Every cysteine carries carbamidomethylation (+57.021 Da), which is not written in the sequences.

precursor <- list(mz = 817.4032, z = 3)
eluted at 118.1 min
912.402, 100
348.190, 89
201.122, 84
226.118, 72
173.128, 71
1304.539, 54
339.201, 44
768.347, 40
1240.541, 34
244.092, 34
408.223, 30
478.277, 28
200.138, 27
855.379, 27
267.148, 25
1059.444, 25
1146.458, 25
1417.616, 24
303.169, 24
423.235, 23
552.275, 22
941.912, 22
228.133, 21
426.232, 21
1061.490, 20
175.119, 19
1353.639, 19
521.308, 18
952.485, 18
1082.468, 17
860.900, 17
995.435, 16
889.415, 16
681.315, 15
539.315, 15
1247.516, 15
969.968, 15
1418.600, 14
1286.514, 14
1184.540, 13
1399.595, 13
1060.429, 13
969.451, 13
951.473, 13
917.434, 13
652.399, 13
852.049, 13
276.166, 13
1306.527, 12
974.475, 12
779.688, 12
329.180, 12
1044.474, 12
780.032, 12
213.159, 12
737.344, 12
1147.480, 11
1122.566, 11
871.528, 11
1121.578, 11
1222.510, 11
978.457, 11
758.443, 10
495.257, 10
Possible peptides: {"SLFFPQISILGTSM[Oxidation]GSSEEFTR": "99%"}
Mods: oxidation on M14 | Formula: C109H168N26O36S | Error: +1.7 ppm | Bond coverage: 16 of 21 | From protein: Oxidoreductase (BATR1942_07305, A0ABN3Z8R7) | Residues: 264-285 | Residues whose order the peaks leave open: S1-L2, P5-I9
Fragment ions:
173.13,a2
175.12,y1
201.12,b2
226.12,int PQ
276.17,y2
329.18,int QIS
339.20,int PQI
348.19,b3
408.22,int LFF
423.24,y3
426.23,int PQIS
495.26,b4
539.32,int PQISI
552.28,y4
652.40,int PQISIL
681.32,y5
768.35,y6
855.38,y7
912.40,y8
969.45,y18-H2O^2+
969.97,y18-NH3^2+
978.46,y18^2+
995.44,y9-CH4SO
1059.44,y9
1082.47,y10-CH4SO
1146.46,y10
1240.54,y12-CH4SO
1247.52,y11
1286.51,y12-H2O
1304.54,y12
1399.60,y13-H2O
1417.62,y13

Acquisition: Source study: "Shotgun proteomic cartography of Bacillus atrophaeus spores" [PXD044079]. Sampled organism(s): Bacillus atrophaeus ATCC 9372. Recorded for this sample: strain: ATCC 9372; material: spores; extract: SDS-PAGE single band, trypsin digest. Proteolysis: trypsin. The experiment used Q Exactive HF as its mass spectrometer.